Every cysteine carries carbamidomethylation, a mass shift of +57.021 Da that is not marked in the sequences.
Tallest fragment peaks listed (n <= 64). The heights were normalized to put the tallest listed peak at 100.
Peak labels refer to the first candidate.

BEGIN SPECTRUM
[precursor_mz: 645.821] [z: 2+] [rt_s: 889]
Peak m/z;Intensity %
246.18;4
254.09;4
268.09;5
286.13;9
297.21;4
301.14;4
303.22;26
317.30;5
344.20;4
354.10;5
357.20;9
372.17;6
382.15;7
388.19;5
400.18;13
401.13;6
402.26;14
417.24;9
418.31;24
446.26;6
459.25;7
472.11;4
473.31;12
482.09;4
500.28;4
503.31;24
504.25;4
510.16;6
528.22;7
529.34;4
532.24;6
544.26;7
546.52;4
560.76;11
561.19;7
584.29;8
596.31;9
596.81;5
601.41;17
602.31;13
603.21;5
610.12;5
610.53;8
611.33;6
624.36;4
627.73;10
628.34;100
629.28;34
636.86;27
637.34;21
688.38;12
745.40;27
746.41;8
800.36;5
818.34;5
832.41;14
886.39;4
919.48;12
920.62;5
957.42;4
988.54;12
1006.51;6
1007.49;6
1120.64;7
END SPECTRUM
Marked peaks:
246.18  y2
303.22  y3
402.26  y4
473.31  y5
544.26  y6
601.41  y7
688.38  y8
745.40  y9
832.41  y10
919.48  y11
1006.51  y12
532.24  y13^2+
1120.64  y14
560.76  y14^2+
596.31  y15^2+
372.17  b5
459.25  b6
818.34  b11
988.54  b13
286.13  y3-17
584.29  y7-17
354.10  b5-18
528.22  b7-18
800.36  b11-18
344.20  a5
636.86  parent-18^2+
746.41  y9 M+1
920.62  y11 M+1
Likeliest peptide: VAGGSSSGSGAAVGAR
Match probability: 99%
Share of listed intensity explained: 43% | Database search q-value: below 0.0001 | Source protein: Amidase domain-containing protein (AB1Y20_003857, A0AB34J881) | Residues: 184-199 | Species: Prymnesium parvum | Measured neutral mass: 1289.627 Da

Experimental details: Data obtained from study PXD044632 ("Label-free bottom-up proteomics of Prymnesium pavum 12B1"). The sample derives from Prymnesium parvum. Recorded for this sample: strain: 12B1; material: lyophilized cell pellet; extract: tryptic peptides (urea/SDS lysate). The digest was prepared with trypsin. Fragmentation: CID; instrument: Orbitrap Fusion. The fragment scans are low resolution (about ±0.5 m/z).